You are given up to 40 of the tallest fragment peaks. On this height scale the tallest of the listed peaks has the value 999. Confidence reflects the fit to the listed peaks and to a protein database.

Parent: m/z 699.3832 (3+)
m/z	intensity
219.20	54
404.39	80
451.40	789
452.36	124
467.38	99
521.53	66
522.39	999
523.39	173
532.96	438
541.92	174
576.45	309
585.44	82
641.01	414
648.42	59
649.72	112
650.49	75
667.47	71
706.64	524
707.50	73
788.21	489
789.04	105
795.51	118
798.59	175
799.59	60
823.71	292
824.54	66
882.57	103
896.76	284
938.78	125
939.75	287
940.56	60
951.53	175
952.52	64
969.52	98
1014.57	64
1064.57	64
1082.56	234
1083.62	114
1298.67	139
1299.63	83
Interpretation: (itraq8)-VEDFSSISELYAK(itraq8)
ID confidence: 0.99
Modified residues: an iTRAQ 8-plex tag on the N-terminus and an iTRAQ 8-plex tag on K13
Elemental formula: C81[13C]14H150N20[15N]2O30
Monoisotopic mass: 2095.1299 Da
Precursor mass error: -1.0 ppm
Matched intensity: 84%
Bonds covered: 11 of 12
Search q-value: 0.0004
Protein: PDZ domain-containing protein GIPC2 (Gipc2, Q498D9)
Protein positions: 57-69
Observed mass: 2095.128 Da
Fragment annotation: y1 (451.40); y2 (522.39); y4 (798.59); y6 (1014.57); b1 (404.39); b3 (648.42); b4 (795.51); b5 (882.57); b6 (969.52); b7 (1082.56); b7 2+ (541.92); b8 2+ (585.44); b9 (1298.67); b9 2+ (649.72); b10 2+ (706.64); b11 2+ (788.21); b12 2+ (823.71); y3-H2O (667.47); b6-H2O (951.53); b7-H2O (1064.57); b7-H2O 2+ (532.96); b8-H2O 2+ (576.45); b9-H2O 2+ (641.01); y1 isotope (452.36); y2 isotope (523.39); y4 isotope (799.59); b6-H2O isotope (952.52); b7 isotope (1083.62); b9 isotope (1299.63)

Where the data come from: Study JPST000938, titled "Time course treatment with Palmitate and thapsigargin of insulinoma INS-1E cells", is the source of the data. The sample was sourced from Rattus rattus. Enzyme: trypsin. Fragmentation was carried out by CID, with LTQ Orbitrap Velos as the instrument. Low-resolution MS/MS; allow 0.5 m/z on fragment masses.